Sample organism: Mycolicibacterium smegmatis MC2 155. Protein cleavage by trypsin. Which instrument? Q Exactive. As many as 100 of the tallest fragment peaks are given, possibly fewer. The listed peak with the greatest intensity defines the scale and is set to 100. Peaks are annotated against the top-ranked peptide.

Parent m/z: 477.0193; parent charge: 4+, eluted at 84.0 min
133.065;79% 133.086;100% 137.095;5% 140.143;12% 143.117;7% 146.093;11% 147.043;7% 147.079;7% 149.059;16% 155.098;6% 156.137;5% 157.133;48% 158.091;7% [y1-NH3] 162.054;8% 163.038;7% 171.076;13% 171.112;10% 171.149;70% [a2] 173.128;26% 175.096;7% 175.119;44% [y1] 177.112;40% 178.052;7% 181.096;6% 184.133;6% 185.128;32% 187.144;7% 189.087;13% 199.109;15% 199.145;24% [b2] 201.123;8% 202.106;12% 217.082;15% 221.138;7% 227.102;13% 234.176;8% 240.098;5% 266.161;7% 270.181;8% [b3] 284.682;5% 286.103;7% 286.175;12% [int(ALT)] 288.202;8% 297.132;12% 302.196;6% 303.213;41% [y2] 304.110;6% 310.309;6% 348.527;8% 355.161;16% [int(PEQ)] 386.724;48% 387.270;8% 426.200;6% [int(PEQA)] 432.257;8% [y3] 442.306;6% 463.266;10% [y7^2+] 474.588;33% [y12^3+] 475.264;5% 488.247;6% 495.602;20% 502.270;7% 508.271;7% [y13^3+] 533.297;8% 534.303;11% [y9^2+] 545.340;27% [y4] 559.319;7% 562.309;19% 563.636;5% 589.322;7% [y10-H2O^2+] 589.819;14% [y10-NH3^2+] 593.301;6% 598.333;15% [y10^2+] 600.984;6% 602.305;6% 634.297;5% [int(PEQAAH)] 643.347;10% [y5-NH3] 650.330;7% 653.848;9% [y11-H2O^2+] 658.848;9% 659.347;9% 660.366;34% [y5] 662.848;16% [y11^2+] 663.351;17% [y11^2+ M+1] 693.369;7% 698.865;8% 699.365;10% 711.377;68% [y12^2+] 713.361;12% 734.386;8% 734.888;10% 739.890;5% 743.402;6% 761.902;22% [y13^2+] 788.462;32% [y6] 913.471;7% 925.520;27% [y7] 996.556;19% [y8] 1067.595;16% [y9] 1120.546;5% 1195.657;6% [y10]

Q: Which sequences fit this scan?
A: VVALTPEQAAHKDIEKR (prob. 99%)